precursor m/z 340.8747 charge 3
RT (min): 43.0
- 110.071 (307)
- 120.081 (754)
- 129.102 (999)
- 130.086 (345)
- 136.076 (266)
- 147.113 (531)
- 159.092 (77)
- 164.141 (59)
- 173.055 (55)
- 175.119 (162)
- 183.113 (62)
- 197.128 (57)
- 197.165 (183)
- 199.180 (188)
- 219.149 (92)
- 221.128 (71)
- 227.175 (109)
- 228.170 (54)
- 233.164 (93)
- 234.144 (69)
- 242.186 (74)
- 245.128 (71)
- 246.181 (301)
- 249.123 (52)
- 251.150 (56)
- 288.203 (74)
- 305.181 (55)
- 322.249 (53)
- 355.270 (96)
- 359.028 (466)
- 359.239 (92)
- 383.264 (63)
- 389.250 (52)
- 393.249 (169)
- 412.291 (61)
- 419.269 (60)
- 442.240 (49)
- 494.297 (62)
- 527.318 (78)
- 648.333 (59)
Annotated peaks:
y1 147.113
y2 246.181
y3 393.249
y3 2+ 197.128
y4 494.297
b2 242.186
b3 355.270
b4 412.291
b5 527.318
y1-H2O 129.102
y1-NH3 130.086
y2-H2O 228.170
y6-H2O 648.333
immonium F 120.081
Matches:
- KIIGDTFVK	firm, 99%
Elemental formula: C48H81N11O13
Error: +0.7 ppm
Backbone bonds with an ion: 7 of 8
From protein: GMP synthase [glutamine-hydrolyzing] (GMPS, P49915)
Position in protein: 338-346
Neutral mass: 1019.602 Da

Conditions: Organism(s): Homo sapiens. Experimental condition: method: strong cation exchange fractionation; extract: strong cation exchange peptide fraction; fraction: SCX fraction X. Digestion enzyme: trypsin. Acquired with HCD fragmentation.